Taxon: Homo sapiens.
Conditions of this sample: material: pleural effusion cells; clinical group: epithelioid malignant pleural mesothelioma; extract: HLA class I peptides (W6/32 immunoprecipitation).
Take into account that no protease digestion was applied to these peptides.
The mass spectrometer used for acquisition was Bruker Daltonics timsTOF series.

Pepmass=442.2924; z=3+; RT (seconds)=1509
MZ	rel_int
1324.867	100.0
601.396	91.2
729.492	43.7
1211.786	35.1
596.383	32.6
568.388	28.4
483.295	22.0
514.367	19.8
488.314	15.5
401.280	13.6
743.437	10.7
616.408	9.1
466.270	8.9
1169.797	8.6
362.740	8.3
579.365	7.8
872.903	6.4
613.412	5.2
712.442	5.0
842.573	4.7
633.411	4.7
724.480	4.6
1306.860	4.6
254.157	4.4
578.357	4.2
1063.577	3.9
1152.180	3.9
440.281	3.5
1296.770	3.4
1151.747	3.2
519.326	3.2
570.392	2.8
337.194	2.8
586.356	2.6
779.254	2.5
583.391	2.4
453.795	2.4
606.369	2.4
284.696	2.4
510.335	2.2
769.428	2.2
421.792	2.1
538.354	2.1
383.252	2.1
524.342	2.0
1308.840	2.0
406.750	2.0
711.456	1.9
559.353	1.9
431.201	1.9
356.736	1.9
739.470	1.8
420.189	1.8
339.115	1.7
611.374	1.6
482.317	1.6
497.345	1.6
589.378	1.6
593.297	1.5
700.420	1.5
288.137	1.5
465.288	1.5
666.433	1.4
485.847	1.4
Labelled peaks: {"precursor": 1324.867, "y5": 601.396, "y6": 729.492, "b5": 596.383, "a5": 568.388, "b4": 483.295, "y4": 514.367, "y3": 401.280, "b4-NH3": 466.270, "b6++": 362.740, "b5-NH3": 579.365, "y7": 842.573, "b6": 724.480, "b2": 254.157, "b5-H2O": 578.357, "internal PTKL": 440.281, "y10-NH3": 1151.747, "b9++": 519.326, "b3-H2O": 337.194, "y5-H2O": 583.391, "b8-H2O++": 453.795, "b9-H2O++": 510.335, "y7++": 421.792, "y6-NH3++": 356.736, "y4-NH3": 497.345, "b4-H2O": 465.288, "y8++": 485.847}
Candidate sequences:
#1 RPTKLKSLIRL | 0.85
#2 RPTKLKSLLRL | 0.15
Mods: none | Calculated monoisotopic mass: 1323.8714 Da | Precursor mass error: -12.1 ppm | Share of listed intensity explained: 72% | Bonds covered: 8 of 10